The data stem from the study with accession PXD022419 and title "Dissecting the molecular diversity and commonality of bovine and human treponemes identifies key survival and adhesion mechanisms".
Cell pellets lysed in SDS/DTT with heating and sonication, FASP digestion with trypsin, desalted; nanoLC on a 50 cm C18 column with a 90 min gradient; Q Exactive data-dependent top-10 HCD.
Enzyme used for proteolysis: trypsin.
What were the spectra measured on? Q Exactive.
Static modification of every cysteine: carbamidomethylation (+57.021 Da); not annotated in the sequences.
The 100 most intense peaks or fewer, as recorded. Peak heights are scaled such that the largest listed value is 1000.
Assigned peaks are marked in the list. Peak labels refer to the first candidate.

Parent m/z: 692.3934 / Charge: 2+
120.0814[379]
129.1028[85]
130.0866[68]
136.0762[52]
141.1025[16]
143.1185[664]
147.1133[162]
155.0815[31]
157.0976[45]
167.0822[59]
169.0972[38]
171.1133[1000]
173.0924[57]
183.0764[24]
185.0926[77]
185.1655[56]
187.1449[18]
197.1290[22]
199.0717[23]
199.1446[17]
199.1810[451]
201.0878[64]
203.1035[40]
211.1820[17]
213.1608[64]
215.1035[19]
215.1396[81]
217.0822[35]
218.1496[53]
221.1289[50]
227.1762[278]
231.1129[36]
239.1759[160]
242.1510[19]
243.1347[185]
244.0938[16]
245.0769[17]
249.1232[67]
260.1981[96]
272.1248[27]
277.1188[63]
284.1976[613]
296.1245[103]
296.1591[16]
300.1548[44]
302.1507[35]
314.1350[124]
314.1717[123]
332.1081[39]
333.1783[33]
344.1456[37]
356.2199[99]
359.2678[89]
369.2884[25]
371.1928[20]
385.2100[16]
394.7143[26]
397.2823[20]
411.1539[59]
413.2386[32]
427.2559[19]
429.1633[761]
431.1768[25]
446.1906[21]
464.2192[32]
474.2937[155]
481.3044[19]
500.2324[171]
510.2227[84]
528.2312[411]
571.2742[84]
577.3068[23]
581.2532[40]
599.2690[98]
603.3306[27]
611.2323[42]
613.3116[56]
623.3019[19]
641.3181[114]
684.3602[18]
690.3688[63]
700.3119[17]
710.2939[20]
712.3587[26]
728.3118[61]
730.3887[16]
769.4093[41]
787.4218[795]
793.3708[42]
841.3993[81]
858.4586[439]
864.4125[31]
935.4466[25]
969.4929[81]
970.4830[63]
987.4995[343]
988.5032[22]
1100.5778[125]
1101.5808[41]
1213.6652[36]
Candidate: no peptide assigned
Measured neutral mass: 1382.772 Da